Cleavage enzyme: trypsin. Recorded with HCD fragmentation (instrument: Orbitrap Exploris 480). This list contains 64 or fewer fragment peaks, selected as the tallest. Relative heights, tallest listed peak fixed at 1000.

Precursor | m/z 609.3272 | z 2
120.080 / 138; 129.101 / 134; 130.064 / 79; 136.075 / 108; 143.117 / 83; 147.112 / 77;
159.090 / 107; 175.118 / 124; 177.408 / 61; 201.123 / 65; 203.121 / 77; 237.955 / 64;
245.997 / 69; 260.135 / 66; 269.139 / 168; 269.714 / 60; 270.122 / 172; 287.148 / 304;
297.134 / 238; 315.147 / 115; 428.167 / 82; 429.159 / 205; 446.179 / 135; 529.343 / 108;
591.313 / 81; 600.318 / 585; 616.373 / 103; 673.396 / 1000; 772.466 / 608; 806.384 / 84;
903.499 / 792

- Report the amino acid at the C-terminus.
  R (arginine).

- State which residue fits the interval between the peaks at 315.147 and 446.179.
  The distance between the peaks is 131.032, which fits the residue mass of methionine (M), 131.040.

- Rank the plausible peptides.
  QWMVGSGILAR, 0.99

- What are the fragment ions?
  175.118 [y1], 529.343 [y5], 616.373 [y6], 673.396 [y7], 772.466 [y8], 903.499 [y9], 315.147 [b2], 446.179 [b3], 297.134 [b2-H2O], 428.167 [b3-H2O], 429.159 [b3-NH3], 287.148 [a2], 600.318 [prec-H2O(2+)], 159.090 [imm W]

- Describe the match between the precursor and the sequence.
  m/z calculated: 609.3266. Resulting error: +1.0 ppm.

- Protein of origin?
  Glucosidase II subunit alpha (aagr-3, Q20239), residues 719 to 729.

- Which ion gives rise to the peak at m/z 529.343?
  The ion observed at m/z 529.343 is y5. It represents the last 5 residues (GILAR), charge 1+.

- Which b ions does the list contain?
  b2 and b3.